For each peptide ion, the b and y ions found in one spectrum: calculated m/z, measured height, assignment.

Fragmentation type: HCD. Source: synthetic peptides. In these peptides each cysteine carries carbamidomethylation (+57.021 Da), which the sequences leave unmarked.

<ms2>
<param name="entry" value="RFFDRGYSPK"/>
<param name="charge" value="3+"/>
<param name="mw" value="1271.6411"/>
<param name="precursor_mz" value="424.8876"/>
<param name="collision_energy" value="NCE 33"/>
<m_z>147.113 244.166 304.177 331.198 354.195 361.690 390.201 451.245 471.733 485.243 515.249 551.282 558.777 563.775 566.272 942.458</m_z>
<I>117 183 83 33 33 117 183 50 450 33 1000 33 17 67 217 50</I>
<label>"y1" "y2" "b2" "y3" "y6^2+" "b5^2+" "b6^2+" "b3" "b7^2+" "y8^2+" "b8^2+" "y5" "y9^2+" "b9^2+" "b4" "b7"</label>
</ms2>

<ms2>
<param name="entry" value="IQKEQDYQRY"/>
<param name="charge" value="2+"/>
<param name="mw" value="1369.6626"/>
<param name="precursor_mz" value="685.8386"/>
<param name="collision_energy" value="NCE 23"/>
<m_z>242.150 338.182 370.245 466.241 499.287 565.267 595.302 627.346 629.304 742.373 744.331 872.390 905.436 1001.432 1129.527</m_z>
<I>460 80 80 70 130 1000 250 40 650 250 130 240 30 520 550</I>
<label>"b2" "y2" "b3" "y3" "b4" "y8^2+" "b9^2+" "b5" "y4" "b6" "y5" "y6" "b7" "y7" "y8"</label>
</ms2>

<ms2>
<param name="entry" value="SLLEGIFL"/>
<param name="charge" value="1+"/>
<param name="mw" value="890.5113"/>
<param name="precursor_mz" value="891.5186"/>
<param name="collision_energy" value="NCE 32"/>
<m_z>201.123 279.170 314.207 443.250 500.271 578.318 613.356 760.424</m_z>
<I>798 687 576 293 1000 30 263 111</I>
<label>"b2" "y2" "b3" "b4" "b5" "y5" "b6" "b7"</label>
</ms2>

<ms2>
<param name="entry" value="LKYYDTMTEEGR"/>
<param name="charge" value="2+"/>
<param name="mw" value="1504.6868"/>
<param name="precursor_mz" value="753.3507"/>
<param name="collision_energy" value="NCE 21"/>
<m_z>232.140 242.186 361.183 405.250 568.313 591.273 632.761 683.340 696.809 722.314 823.361 915.428 938.388 1101.452 1264.515 1274.561</m_z>
<I>50 540 50 190 120 100 40 290 200 100 330 40 280 330 1000 30</I>
<label>"y2" "b2" "y3" "b3" "b4" "y5" "y10^2+" "b5" "y11^2+" "y6" "y7" "b7" "y8" "y9" "y10" "b10"</label>
</ms2>

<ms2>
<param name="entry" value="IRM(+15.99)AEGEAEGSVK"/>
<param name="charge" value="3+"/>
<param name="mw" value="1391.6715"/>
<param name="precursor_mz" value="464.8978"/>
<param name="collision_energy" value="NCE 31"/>
<m_z>147.113 209.118 244.636 246.181 270.192 295.661 309.157 333.213 337.668 388.693 390.235 402.189 417.228 437.708 488.265 519.277 590.314 617.308 640.301 674.329 719.357 776.378 803.372 874.409 905.421</m_z>
<I>330 150 80 180 90 130 120 90 70 40 630 70 160 30 430 510 1000 390 70 380 130 460 250 70 30</I>
<label>"y1" "b3^2+" "b4^2+" "y2" "b2" "y6^2+" "b5^2+" "y3" "b6^2+" "y8^2+" "y4" "b7^2+" "b3" "b8^2+" "b4" "y5" "y6" "b5" "y12^2+" "b6" "y7" "y8" "b7" "b8" "y9"</label>
</ms2>

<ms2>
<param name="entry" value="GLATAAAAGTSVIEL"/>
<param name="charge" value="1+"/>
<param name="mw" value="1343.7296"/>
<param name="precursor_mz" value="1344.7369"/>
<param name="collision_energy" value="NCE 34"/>
<m_z>171.113 242.150 261.145 343.198 374.229 414.235 485.272 556.309 627.346 684.367 785.415 872.447</m_z>
<I>157 371 57 257 86 514 814 1000 486 343 129 71</I>
<label>"b2" "b3" "y2" "b4" "y3" "b5" "b6" "b7" "b8" "b9" "b10" "b11"</label>
</ms2>

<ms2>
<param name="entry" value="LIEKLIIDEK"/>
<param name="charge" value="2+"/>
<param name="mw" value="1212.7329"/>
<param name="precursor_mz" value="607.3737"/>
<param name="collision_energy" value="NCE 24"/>
<m_z>147.113 227.175 276.155 356.218 391.182 429.768 484.313 494.290 504.266 550.832 597.397 617.350 710.481 730.435 823.565 858.529 938.592 987.572 1067.635 1100.656</m_z>
<I>120 310 1000 110 150 20 60 370 140 210 200 210 180 290 140 180 790 610 80 30</I>
<label>"y1" "b2" "y2" "b3" "y3" "y7^2+" "b4" "y8^2+" "y4" "y9^2+" "b5" "y5" "b6" "y6" "b7" "y7" "b8" "y8" "b9" "y9"</label>
</ms2>

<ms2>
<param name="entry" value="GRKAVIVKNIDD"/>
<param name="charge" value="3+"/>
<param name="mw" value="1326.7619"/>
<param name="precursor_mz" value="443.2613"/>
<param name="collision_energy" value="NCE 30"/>
<m_z>134.045 207.135 249.072 256.669 313.211 342.225 362.745 413.262 426.793 476.199 483.814 512.330 540.356 597.870 604.294 625.414 703.362 724.483 816.446 852.578</m_z>
<I>1000 61 485 364 333 242 91 364 242 121 636 879 394 424 545 303 667 273 182 121</I>
<label>"y1" "b4^2+" "y2" "b5^2+" "b6^2+" "b3" "b7^2+" "b4" "b8^2+" "y4" "b9^2+" "b5" "b10^2+" "b11^2+" "y5" "b6" "y6" "b7" "y7" "b8"</label>
</ms2>